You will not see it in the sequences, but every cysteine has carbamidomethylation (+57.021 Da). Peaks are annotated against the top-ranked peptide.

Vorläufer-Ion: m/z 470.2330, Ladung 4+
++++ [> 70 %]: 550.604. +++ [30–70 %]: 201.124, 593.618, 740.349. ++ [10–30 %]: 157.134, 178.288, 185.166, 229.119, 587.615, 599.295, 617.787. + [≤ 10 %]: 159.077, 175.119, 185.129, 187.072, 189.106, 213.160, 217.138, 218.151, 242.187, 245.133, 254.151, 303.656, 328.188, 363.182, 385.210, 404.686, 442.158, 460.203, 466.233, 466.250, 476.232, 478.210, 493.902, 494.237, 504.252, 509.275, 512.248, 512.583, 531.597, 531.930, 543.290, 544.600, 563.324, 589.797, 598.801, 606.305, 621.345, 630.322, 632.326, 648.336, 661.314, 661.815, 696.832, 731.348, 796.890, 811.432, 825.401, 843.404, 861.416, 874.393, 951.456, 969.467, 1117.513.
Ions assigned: 175.119 y1+; 363.182 y3+; 478.210 y4+; 606.305 y5+; 303.656 y5++; 404.686 y7++; 661.314 y11++; 696.832 y12++; 740.349 y13++; 493.902 y13+++; 796.890 y14++; 531.597 y14+++; 825.401 y15++; 550.604 y15+++; 593.618 y16+++; 229.119 b2+; 460.203 y4-H2O+; 731.348 y13-H2O++; 843.404 b16-H2O++; 201.124 a2+; 157.134 internal AL-CO; 159.077 internal SA; 185.129 internal AL; 187.072 internal EG; 494.237 y13+++ 13C; 531.930 y14+++ 13C; 661.815 y11++ 13C
Candidate sequences:
* VEGISALRDESDKDGMR	99%
Calculated monoisotopic mass: 1876.8949 Da; Bond coverage: 11 of 16; From protein: DNA gyrase subunit A (gyrA, P0AES4); Protein positions: 286-302; Species: Escherichia coli

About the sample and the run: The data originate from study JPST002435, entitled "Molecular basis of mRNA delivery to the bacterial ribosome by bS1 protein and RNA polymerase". Sampled organism(s): Escherichia coli. The sample: fraction: peptide SEC fraction 10. Cleaved with trypsin. Setup: Orbitrap Fusion Lumos, HCD.